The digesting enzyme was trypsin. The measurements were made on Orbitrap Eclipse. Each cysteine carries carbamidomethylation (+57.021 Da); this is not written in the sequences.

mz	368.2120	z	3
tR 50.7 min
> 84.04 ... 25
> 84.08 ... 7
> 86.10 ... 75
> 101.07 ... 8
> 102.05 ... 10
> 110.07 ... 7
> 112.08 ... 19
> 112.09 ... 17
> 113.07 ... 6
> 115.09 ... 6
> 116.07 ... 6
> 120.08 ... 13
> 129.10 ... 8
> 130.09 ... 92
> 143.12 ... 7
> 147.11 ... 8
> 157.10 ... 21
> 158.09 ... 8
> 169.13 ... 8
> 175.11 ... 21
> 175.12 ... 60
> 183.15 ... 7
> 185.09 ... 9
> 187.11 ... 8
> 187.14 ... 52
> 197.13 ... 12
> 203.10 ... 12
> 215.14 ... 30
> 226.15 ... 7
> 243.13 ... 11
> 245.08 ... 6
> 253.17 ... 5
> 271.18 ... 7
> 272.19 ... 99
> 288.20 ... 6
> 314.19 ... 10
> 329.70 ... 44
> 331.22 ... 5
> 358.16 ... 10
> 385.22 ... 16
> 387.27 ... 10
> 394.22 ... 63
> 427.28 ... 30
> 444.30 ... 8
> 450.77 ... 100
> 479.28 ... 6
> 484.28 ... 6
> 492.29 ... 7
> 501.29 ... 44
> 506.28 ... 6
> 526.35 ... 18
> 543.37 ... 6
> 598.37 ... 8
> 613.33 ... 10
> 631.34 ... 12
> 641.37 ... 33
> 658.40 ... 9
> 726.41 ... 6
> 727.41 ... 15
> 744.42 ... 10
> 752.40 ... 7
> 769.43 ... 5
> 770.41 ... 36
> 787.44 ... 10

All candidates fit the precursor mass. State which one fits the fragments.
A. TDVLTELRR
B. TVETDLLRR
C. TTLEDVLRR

Candidate C.

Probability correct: 99%
Assigned peaks:
84.04 immonium E-H2O
86.10 immonium L/I
102.05 immonium E
112.09 immonium R-NH3
158.09 y1-NH3+
175.11 a2+
175.12 y1+
185.09 b2-H2O+
187.14 TL-CO internal
197.13 TL-H2O internal
203.10 b2+
215.14 TL internal
243.13 LE internal
245.08 ED internal
272.19 y4++
314.19 y2-NH3+
329.70 y5++
331.22 y2+
358.16 LED internal
385.22 y6-H2O++
394.22 y6++
427.28 y3-NH3+
444.30 y3+
450.77 y7++
492.29 y8-H2O++
501.29 y8++
526.35 y4-NH3+
543.37 y4+
641.37 y5-NH3+
658.40 y5+
769.43 y6-H2O+
770.41 y6-NH3+
787.44 y6+